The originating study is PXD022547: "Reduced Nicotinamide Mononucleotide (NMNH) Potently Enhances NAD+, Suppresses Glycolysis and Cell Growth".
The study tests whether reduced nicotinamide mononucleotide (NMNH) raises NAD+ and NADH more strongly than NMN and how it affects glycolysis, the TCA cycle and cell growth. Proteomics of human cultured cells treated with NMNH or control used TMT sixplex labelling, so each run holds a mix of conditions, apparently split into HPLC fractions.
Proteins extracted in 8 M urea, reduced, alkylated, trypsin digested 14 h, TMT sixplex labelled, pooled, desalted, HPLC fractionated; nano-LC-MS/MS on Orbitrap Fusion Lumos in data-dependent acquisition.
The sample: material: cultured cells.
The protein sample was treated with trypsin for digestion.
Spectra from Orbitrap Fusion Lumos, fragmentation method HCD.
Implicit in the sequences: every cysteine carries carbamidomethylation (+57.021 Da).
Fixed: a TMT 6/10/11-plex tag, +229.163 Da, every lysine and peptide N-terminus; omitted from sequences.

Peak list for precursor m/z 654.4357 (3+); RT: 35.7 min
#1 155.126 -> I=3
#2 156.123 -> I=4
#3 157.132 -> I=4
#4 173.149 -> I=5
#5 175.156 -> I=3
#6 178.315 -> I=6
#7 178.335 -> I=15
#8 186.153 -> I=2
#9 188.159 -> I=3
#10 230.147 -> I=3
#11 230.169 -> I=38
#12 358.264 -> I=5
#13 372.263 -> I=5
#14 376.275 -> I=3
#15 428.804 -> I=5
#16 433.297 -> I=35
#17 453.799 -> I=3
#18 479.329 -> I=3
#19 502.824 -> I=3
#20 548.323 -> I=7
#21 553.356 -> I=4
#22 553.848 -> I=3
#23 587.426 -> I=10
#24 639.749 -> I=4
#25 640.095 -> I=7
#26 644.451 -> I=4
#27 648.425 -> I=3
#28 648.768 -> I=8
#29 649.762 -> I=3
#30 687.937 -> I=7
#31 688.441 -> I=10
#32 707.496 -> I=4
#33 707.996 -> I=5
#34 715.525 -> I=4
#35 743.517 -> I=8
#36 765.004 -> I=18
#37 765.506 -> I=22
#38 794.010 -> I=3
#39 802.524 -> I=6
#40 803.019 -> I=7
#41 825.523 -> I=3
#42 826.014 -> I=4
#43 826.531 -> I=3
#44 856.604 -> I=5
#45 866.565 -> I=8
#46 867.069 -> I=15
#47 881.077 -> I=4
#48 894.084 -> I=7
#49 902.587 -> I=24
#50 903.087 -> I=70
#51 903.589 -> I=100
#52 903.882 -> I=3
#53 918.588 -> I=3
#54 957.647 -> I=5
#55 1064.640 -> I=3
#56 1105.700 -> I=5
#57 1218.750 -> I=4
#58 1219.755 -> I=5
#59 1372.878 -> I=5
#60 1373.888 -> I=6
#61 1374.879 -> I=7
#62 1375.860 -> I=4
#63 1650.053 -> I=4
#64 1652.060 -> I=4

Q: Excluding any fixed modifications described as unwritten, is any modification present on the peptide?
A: None to report.

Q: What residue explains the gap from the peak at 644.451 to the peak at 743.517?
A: Difference 99.066, in line with valine (V) (residue mass 99.068).

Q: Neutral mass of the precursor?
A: 1960.285 Da, i.e. (m/z − 1.00728) × 3.

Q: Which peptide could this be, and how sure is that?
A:
  KGVITVKDGK: high, 99%

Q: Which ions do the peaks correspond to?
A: 230.169 [whole tag], 358.264 [y1-H2O], 372.263 [b3++], 376.275 [y1], 428.804 [b4++], 433.297 [y2], 479.329 [b5++], 502.824 [y5++], 548.323 [y3], 553.356 [y6++], 587.426 [b1], 644.451 [b2], 648.425 [p-H2O+++], 648.768 [p-NH3+++], 687.937 [y9++], 688.441 [y9++ isotope], 707.496 [b7++], 707.996 [b7++ isotope], 715.525 [a3], 743.517 [b3], 765.004 [b8++], 765.506 [b8++ isotope], 856.604 [b4], 957.647 [b5], 1105.700 [y6], 1374.879 [y9]

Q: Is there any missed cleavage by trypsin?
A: 2 missed: after K1 and K7.

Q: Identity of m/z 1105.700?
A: m/z 1105.700 is due to y6, that is, the last 6 residues (TVKDGK), charge 1+.